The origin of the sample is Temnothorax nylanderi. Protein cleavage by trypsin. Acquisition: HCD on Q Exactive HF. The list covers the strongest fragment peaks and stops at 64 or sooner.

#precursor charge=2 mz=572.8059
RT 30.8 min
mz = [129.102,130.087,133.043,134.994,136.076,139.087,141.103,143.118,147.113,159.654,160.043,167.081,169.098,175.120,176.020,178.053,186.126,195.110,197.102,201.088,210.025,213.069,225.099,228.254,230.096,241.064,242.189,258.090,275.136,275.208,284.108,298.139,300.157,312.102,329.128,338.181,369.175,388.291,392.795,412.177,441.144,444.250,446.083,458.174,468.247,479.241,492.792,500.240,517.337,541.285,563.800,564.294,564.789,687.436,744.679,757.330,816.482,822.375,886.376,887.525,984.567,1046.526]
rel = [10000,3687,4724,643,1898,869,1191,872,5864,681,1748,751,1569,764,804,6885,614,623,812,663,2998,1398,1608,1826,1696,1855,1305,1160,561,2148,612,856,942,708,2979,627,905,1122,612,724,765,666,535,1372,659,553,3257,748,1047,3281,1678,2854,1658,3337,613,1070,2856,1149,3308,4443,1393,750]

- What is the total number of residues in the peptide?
  Residue count: 10.

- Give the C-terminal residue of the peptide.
  The residue is lysine (K).

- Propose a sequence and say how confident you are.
  C[Carbamidomethyl]PAEAVELKK - 99%

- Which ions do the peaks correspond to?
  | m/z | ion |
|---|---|
| 129.10 | y1-H2O |
| 130.09 | y1-NH3 |
| 133.04 | a1 |
| 141.10 | internal PA-CO |
| 147.11 | y1 |
| 169.10 | internal PA |
| 201.09 | internal AE |
| 230.10 | a2 |
| 242.19 | internal LK |
| 258.09 | b2 |
| 275.21 | y2 |
| 298.14 | internal PAE |
| 300.16 | internal EAV |
| 329.13 | b3 |
| 369.18 | internal PAEA |
| 388.29 | y3 |
| 458.17 | b4 |
| 468.25 | internal PAEAV |
| 492.79 | y9++ |
| 517.34 | y4 |
| 563.80 | precursor-H2O++ |
| 564.29 | precursor-NH3++ |
| 687.44 | y6 |
| 757.33 | b7 |
| 816.48 | y7 |
| 887.53 | y8 |
| 984.57 | y9 |